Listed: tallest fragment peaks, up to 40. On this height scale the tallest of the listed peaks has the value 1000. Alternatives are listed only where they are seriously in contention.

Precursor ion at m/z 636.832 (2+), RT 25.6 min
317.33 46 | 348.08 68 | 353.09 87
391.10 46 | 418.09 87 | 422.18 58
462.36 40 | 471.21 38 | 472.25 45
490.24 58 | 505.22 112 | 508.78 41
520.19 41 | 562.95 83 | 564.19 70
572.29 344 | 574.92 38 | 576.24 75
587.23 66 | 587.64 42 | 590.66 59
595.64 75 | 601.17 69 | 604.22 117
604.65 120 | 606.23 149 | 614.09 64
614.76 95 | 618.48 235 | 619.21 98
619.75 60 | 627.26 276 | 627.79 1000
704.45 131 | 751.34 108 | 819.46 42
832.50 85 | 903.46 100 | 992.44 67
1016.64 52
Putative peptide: QQLAQQASTAAR - 0.99
Mods: none
Molecular formula: C51H89N19O19
Share of listed intensity explained: 43%
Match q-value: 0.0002
Protein: Chromo domain-containing protein (AB1Y20_002974, A0AB34JBW3)
Measured neutral mass: 1271.649 Da
Order not fixed by the main ion series: A10-R12
Fragment ions:
- y3, 317.33
- b3-NH3, 353.09
- y4, 418.09
- y5, 505.22
- y10 2+, 508.78
- y6, 576.24
- parent-H2O 2+, 627.79
- y7, 704.45
- b7-NH3, 751.34
- y8, 832.50
- y9, 903.46
- y10, 1016.64

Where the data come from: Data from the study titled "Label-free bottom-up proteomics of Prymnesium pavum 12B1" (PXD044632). The origin of the sample is Prymnesium parvum. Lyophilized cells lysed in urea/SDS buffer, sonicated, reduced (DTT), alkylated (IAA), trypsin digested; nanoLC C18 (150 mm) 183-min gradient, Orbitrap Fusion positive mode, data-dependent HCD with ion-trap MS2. Recorded for this sample: strain: 12B1; material: lyophilized cell pellet; extract: tryptic peptides (urea/SDS lysate). The enzyme used for digestion was trypsin. MS/MS on Orbitrap Fusion, fragmentation by CID. Expect fragment mass errors of up to 0.5 m/z.